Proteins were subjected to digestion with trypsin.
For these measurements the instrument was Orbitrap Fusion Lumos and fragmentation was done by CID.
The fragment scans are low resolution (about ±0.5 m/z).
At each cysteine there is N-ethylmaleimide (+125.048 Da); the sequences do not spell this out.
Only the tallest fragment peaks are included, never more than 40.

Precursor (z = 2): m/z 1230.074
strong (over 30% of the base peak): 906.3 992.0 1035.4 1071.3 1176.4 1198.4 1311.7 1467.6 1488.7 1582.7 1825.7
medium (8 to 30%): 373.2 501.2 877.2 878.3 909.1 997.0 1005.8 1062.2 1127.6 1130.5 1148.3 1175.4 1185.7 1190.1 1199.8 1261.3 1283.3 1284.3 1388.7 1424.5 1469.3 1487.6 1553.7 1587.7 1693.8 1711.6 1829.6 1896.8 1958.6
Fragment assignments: 373.2 y3, 501.2 y4, 906.3 y7, 1035.4 y8, 1198.4 y9, 1311.7 y10, 1467.6 y12, 1582.7 y13, 1711.6 y14, 1825.7 y15, 1896.8 y16, 1005.8 y17++, 1071.3 y18++, 877.2 b8, 992.0 b9, 1148.3 b11, 1261.3 b12, 1424.5 b13, 1553.7 b14, 1829.6 b16, 1958.6 b17, 1693.8 y14-H2O, 997.0 y17-H2O++, 1130.5 b11-H2O, 878.3 b8 isotope
Proposed peptide: FGIMNANEDGVIYEFEEKPEK
How sure: 0.99
Modifications: none
Elemental formula: C110H163N25O37S
Backbone bonds with an ion: 14 of 20
Neutral mass: 2458.133 Da
Stretches of unproven order: F1-I3, G10-V11, F15-E16, P19-K21